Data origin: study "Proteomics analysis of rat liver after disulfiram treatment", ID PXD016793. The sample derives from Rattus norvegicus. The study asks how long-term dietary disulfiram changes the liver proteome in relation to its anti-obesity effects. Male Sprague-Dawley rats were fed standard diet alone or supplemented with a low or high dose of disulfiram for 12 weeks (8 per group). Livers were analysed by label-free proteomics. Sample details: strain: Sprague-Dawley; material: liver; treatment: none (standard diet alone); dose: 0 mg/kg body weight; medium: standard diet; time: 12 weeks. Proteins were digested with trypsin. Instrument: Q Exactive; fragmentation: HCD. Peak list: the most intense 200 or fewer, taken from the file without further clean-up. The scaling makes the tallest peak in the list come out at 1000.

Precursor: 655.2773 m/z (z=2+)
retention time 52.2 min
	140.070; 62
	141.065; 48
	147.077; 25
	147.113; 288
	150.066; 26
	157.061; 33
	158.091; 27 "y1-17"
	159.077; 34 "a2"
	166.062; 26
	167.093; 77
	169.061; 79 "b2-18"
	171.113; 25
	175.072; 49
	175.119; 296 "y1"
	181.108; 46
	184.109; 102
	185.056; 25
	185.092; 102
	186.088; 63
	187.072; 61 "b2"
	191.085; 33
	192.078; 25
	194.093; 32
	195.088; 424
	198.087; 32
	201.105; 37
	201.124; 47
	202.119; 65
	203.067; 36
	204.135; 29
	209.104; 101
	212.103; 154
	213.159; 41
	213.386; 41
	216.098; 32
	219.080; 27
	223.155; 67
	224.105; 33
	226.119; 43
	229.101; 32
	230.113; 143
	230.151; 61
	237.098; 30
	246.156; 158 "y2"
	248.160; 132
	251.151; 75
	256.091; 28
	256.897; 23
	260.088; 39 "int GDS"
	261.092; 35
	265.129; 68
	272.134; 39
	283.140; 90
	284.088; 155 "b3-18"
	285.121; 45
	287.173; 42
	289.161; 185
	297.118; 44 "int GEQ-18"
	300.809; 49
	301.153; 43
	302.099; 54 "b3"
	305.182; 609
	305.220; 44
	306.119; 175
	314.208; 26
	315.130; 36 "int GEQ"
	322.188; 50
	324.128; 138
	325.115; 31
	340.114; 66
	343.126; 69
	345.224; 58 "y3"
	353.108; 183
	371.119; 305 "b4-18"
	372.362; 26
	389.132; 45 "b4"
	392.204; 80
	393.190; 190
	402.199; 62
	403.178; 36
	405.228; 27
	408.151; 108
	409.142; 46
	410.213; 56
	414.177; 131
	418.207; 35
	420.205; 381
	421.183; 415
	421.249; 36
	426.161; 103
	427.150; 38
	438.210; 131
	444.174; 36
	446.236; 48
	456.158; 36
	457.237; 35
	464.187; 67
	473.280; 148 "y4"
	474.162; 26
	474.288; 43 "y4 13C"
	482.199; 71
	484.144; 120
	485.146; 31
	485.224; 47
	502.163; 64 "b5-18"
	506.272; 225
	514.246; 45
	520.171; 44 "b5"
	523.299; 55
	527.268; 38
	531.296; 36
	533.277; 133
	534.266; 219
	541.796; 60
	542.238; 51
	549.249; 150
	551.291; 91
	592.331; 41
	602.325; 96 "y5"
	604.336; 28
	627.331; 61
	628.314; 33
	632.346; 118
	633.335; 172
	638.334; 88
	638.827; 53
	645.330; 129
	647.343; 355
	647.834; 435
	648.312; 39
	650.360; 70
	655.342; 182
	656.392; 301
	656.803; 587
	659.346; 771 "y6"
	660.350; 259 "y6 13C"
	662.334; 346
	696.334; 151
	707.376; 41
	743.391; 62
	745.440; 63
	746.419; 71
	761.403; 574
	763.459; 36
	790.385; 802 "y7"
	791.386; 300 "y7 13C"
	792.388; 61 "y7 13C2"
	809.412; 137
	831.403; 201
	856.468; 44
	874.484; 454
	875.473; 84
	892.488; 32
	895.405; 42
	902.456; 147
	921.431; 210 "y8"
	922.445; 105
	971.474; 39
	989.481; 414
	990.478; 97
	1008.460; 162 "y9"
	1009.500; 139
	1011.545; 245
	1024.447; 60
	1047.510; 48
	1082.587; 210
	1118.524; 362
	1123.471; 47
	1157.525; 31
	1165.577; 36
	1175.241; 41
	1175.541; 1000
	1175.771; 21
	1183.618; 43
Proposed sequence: EGDSMMGEQVAR
Match confidence: high, 99%
Modifications: none
Molecular formula: C50H84N16O21S2
Precursor mass error: -2.9 ppm
Matched intensity: 21%
Backbone bonds with an ion: 10 of 11
From protein: Prostaglandin reductase 1 (Ptgr1, P97584)
Taxon: Rattus norvegicus
Neutral mass: 1308.540 Da
Residues whose order the peaks leave open: E1-G2